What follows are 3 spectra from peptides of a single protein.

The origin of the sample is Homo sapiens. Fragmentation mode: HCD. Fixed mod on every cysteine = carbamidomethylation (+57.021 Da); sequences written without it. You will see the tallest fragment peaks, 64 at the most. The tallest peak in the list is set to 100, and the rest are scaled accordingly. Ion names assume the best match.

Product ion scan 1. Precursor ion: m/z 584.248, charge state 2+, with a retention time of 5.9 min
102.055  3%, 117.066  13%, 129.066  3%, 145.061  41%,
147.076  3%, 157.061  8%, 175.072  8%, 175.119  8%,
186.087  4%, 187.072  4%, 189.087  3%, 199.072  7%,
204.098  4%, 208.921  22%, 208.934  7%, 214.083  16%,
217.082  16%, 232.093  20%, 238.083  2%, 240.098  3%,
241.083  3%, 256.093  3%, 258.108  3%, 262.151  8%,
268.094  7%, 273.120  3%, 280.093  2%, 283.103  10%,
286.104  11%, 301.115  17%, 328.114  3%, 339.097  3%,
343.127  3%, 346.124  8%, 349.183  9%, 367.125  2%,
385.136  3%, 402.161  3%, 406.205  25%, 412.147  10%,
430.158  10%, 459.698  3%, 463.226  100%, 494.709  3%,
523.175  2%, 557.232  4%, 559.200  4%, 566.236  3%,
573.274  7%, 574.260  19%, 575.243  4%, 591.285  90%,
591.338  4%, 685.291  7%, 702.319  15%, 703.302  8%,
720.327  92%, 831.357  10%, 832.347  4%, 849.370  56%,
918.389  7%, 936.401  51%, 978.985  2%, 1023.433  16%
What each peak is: 102.055: imm(E), 117.066: a_2, 145.061: b_2, 147.076: internal SS-CO, 157.061: internal SS-H2O, 175.072: internal SS, 175.119: y_1, 186.087: internal QG, 189.087: internal SE-CO, 199.072: internal SE-H2O, 204.098: a_3, 214.083: b_3-H2O, 217.082: internal SE, 232.093: b_3, 240.098: internal EQ-H2O, 258.108: internal EQ, 262.151: y_2, 301.115: b_4-H2O, 328.114: internal SEE-H2O, 346.124: internal SEE, 349.183: y_3, 406.205: y_4, 430.158: b_5-H2O, 459.698: y_9-H2O++, 463.226: y_5, 559.200: b_6-H2O, 573.274: y_6-H2O, 574.260: y_6-NH3, 575.243: parent-H2O++, 591.285: y_6, 702.319: y_7-H2O, 703.302: y_7-NH3, 720.327: y_7, 831.357: y_8-H2O, 832.347: y_8-NH3, 849.370: y_8, 918.389: y_9-H2O, 936.401: y_9, 1023.433: y_10
Best match: SGSSEEQGGSSR (confidence 99%)

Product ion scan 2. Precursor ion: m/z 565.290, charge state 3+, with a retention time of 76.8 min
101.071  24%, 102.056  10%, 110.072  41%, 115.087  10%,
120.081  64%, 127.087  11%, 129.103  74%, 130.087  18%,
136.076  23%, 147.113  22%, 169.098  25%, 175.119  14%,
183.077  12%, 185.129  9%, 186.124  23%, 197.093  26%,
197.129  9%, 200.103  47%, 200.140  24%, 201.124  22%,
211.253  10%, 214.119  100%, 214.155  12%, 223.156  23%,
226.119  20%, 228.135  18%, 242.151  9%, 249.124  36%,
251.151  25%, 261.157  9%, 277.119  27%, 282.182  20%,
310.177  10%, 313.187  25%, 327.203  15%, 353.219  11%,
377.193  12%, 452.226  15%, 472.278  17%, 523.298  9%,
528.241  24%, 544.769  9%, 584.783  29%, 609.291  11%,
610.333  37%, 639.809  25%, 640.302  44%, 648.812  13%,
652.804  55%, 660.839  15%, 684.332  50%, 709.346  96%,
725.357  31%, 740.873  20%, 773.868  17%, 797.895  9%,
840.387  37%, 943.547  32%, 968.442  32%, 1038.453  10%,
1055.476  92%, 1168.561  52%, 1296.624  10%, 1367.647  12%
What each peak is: 101.071: imm(Q), 129.103: y_1-H2O, 130.087: y_1-NH3, 136.076: imm(Y), 147.113: y_1, 185.129: internal IA, 186.124: a_2, 197.093: b_2-NH3, 200.103: internal AQ, 200.140: internal NI-CO, 201.124: internal LS, 214.119: b_2, 214.155: internal QL-CO, 228.135: internal NI, 242.151: internal QL, 310.177: y_2, 313.187: internal IAQ, 327.203: b_3, 377.193: internal GRY, 523.298: y_4, 528.241: y_9++, 584.783: y_10++, 610.333: y_5, 639.809: y_11-H2O++, 640.302: y_11-NH3++, 648.812: y_11++, 684.332: y_12++, 725.357: y_6, 740.873: y_13++, 797.895: y_14++, 840.387: y_7, 968.442: y_8, 1038.453: y_9-NH3, 1055.476: y_9, 1168.561: y_10, 1296.624: y_11, 1367.647: y_12
Best match: VNIAQLSQDDSGRYK (confidence 99%)

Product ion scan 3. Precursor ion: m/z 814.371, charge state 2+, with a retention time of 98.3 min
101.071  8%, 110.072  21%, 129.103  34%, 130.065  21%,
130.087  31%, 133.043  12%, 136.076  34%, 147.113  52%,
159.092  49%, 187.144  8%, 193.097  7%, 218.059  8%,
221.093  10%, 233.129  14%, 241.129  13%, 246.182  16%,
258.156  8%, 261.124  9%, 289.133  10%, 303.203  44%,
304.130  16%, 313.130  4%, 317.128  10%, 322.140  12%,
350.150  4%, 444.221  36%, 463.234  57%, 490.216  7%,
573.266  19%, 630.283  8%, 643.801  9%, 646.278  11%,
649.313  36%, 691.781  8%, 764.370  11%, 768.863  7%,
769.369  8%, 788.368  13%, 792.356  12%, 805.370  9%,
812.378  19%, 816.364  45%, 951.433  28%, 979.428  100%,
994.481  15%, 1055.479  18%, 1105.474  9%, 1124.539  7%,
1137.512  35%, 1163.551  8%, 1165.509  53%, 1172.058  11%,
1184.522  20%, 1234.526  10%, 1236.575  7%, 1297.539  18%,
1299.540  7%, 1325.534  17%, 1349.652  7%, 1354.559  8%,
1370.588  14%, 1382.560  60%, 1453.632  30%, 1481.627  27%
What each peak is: 129.103: y_1-H2O, 130.087: y_1-NH3, 133.043: imm(C(cam)), 136.076: imm(Y), 147.113: y_1, 159.092: imm(W), 218.059: internal CG, 241.129: b_2-NH3, 246.182: y_2, 258.156: b_2, 303.203: y_3, 317.128: internal CGV, 350.150: internal WY, 444.221: b_4, 463.234: y_4, 490.216: b_8++, 573.266: b_5, 630.283: b_6, 649.313: y_5, 691.781: b_11++, 788.368: a_7, 805.370: parent-H2O++, 812.378: y_6, 816.364: b_7, 951.433: a_8, 979.428: b_8, 1055.479: y_8, 1137.512: a_9, 1165.509: b_9, 1184.522: y_9, 1297.539: a_10, 1299.540: y_10, 1325.534: b_10, 1354.559: a_11, 1370.588: y_11, 1382.560: b_11, 1453.632: a_12, 1481.627: b_12
Best match: TRADEGWYWCGVK (confidence 99%)

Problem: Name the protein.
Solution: Polymeric immunoglobulin receptor (PIGR, P01833).

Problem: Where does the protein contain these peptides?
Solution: VNIAQLSQDDSGRYK (95-109), TRADEGWYWCGVK (535-547), SGSSEEQGGSSR (627-638).

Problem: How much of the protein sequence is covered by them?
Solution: 40 of its 764 residues (5%).